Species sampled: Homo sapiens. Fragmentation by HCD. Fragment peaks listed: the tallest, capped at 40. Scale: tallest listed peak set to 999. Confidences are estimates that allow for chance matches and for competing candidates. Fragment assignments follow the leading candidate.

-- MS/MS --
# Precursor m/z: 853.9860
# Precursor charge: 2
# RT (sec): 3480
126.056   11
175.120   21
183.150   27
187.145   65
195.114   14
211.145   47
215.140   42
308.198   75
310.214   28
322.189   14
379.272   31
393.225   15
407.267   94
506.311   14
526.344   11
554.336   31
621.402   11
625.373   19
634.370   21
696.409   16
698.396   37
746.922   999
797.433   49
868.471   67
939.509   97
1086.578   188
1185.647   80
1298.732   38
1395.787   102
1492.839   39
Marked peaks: 175.120 y1, 322.189 y2, 393.225 y3, 506.311 y4, 634.370 y5, 797.433 y6, 868.471 y7, 939.509 y8, 1086.578 y9, 1185.647 y10, 1298.732 y11, 1395.787 y12, 698.396 y12++, 1492.839 y13, 746.922 y13++, 215.140 b2, 621.402 b6, 187.145 a2, 183.150 int. LP-CO, 195.114 int. PP, 211.145 int. LP, 308.198 int. LPP, 310.214 int. PLV, 407.267 int. PPLV, 554.336 int. PPLVF, 625.373 int. PPLVFA
Top candidate: TLPPLVFAAYQLAFR (99%)
Modifications: none
Chemical formula: C84H127N19O19
Backbone bonds with an ion: 13 of 14
Protein's organism: Homo sapiens
Order not shown by the fragments: T1-L2